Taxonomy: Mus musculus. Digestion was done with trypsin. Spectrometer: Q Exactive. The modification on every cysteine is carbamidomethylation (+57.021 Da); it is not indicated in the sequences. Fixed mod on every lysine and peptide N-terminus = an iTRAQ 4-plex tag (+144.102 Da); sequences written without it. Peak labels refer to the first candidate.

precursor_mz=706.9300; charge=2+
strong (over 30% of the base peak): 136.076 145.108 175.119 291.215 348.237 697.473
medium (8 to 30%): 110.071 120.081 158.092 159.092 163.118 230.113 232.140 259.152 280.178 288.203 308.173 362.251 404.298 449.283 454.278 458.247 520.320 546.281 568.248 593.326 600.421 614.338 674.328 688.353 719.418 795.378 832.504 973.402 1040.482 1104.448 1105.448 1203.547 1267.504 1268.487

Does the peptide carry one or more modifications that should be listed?
Nope.

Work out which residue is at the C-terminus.
Lysine (K).

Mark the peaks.
291.22 y1+ +K; 404.30 y2+ +L; 600.42 y4+ +PV; 697.47 y5+ +P; 546.28 b3+ +WSQ; 159.09 imm(W); 145.11 cleaved tag

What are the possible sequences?
WSQVAPPVLK
Match confidence: firm, 99%